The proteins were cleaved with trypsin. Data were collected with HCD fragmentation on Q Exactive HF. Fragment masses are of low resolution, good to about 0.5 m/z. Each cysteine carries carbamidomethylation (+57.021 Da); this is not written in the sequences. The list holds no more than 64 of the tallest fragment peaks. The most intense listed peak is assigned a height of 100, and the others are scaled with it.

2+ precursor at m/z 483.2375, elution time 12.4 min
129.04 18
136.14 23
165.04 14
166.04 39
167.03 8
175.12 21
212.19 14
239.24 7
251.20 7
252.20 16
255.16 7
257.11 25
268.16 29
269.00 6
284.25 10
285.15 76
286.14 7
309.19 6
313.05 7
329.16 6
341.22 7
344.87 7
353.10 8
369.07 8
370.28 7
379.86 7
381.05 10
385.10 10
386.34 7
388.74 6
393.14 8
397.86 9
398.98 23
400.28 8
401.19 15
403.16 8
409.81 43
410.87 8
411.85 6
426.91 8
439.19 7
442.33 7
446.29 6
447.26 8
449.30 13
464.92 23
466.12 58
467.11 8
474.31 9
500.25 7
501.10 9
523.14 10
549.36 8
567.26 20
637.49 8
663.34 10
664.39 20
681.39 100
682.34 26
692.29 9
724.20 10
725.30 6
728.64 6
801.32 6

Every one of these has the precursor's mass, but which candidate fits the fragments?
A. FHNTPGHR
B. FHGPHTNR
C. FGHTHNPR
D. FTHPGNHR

Answer: A (FHNTPGHR). In terms of matched b and y ions, the counts are 11 for A, 7 for B, 6 for C and 3 for D.

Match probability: 0.99
Fragment annotation: 175.12 [y1] | 257.11 [a2] | 284.25 [y5^2+] | 285.15 [b2] | 341.22 [y6^2+] | 369.07 [y3] | 381.05 [b3-H2O] | 409.81 [y7^2+] | 466.12 [y4] | 467.11 [y4 iso1] | 474.31 [parent-H2O^2+] | 500.25 [b4] | 549.36 [y5-H2O] | 567.26 [y5] | 663.34 [y6-H2O] | 681.39 [y6] | 682.34 [y6 iso1] | 801.32 [y7-NH3]